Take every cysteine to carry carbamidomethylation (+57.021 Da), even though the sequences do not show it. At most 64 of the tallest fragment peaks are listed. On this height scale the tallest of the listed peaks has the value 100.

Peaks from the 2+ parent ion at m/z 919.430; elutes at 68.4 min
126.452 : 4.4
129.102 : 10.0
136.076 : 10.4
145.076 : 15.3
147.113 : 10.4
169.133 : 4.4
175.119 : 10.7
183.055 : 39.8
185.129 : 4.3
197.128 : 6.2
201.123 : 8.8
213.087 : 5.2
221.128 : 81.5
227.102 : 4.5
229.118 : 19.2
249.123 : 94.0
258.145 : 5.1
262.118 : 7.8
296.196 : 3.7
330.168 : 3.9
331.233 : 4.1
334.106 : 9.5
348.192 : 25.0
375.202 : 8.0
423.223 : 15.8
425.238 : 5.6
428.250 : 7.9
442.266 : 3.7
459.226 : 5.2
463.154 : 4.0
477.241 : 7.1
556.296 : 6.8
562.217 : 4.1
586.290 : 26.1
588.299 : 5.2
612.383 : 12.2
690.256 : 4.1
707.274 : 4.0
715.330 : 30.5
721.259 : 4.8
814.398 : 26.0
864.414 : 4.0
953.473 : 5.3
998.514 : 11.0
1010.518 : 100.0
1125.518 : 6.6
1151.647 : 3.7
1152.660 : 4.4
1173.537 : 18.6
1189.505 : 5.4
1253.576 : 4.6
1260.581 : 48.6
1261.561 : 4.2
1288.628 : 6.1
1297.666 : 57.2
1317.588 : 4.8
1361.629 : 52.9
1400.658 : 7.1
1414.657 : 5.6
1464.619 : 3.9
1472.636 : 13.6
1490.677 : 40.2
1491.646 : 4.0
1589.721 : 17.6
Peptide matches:
- TFVETSM[Dioxidation]PVVEYFEK, 0.90
Molecular formula: C84H124N16O28S
Calculated mass: 1836.8492 Da
Cleavages seen: 10 of 14
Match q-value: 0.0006
Neutral mass: 1836.845 Da
Order not shown by the fragments: T1-F2, S6-M7, P8-V9, F13-E14
Peak labels:
mz,ion
129.102,y1-18
136.076,imm(Y)
147.113,y1
169.133,PV-28 internal
197.128,PV internal
201.123,VE-28 internal
221.128,a2
229.118,VE internal
249.123,b2
258.145,y2-18
296.196,PVV internal
330.168,VET internal
348.192,b3
423.223,y3
425.238,PVVE internal
459.226,b4-18
586.290,y4
588.299,PVVEY internal
715.330,y5
814.398,y6
1010.518,y8
1260.581,y10
1361.629,y11
1490.677,y12

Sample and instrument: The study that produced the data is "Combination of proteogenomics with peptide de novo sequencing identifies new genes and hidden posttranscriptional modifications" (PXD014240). Sampled organism(s): Sordaria macrospora. Recorded for this sample: strain: R19027 (wild type); genotype: wild type; genome: PRJNA391581; material: mycelium; time: 7 days; medium: BMM liquid medium; method: trypsin digestion, pH 8. Proteins were proteolysed with trypsin.